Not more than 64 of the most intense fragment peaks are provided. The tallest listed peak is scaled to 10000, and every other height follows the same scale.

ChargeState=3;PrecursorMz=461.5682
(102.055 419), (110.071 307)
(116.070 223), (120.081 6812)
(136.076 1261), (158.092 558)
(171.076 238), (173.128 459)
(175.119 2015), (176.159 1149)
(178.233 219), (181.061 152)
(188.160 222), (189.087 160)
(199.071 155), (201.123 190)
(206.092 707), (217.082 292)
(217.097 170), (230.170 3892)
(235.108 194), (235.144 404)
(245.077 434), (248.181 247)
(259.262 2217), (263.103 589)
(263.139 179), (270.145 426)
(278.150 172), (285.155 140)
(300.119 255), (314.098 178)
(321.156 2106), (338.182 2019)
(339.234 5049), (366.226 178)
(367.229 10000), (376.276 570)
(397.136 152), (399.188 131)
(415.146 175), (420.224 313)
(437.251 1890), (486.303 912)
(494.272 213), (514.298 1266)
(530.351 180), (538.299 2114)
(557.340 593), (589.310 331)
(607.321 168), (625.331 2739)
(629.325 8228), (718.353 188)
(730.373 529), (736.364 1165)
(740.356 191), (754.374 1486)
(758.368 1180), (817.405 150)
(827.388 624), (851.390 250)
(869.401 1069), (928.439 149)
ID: (tmt)-HFDESTVYR
Chance of being right: 0.99
Mods: a TMT 6/10/11-plex tag on the N-terminus
Theoretical neutral mass: 1381.6829 Da
Precursor mass error: -0.1 ppm
Share of listed intensity explained: 87%
Cleavages seen: 8 of 8
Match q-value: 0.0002
Species: Bacillus subtilis
Ion assignments:
102.055,immonium E
110.071,immonium H
120.081,immonium F
136.076,immonium Y
158.092,y1-17
171.076,int ST-18
173.128,int TV-28
175.119,y1
189.087,int ST
199.071,int ES-18
201.123,int TV
217.082,int ES
230.170,whole tag
235.108,int FD-28
235.144,int VY-28
245.077,int DE
263.103,int FD
263.139,int VY
321.156,y2-17
338.182,y2
339.234,a1
367.229,b1
420.224,y3-17
437.251,y3
486.303,a2
514.298,b2
538.299,y4
607.321,y5-18
625.331,y5
629.325,b3
730.373,a4
736.364,y6-18
740.356,b4-18
754.374,y6
758.368,b4
827.388,b5-18
851.390,y7-18
869.401,y7
928.439,b6-18

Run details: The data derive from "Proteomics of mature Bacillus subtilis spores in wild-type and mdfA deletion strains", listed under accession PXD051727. The material is from Bacillus subtilis PY79. Sample conditions: strain: PY79; material: mature spores; extract: high pH reversed-phase peptide fraction; fraction: 2. Digestion was done with trypsin. Mass spectrometer used: Orbitrap Fusion.